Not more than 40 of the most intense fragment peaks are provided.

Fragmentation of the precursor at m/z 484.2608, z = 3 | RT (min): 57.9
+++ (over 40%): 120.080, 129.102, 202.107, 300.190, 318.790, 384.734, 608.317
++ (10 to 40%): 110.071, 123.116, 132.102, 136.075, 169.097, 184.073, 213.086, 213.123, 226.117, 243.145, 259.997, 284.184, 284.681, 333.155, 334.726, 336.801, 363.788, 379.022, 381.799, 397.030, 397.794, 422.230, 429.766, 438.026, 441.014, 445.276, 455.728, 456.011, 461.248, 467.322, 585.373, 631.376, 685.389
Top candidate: KQGFFPDSVNKAL 90%
Mods: none | Mass error: -0.7 ppm | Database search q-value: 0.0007 | Stretches of unproven order: K1-F4, P6-D7, S8-V9, N10-A12
Matched peaks:
ion	m/z
y1	132.102
y4	445.276
y6	631.376
y8(2+)	422.230
b4	461.248
b5	608.317
b2-H2O(2+)	120.080

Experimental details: Organism of origin: Homo sapiens. The sample: material: tumor tissue; clinical group: clear cell renal cell carcinoma; extract: HLA class II peptides (Tü39 and L243 immunoprecipitation). Was there a digestion step? No, the peptides were measured without protease treatment. Tandem mass spectra were obtained on LTQ Orbitrap by means of HCD fragmentation.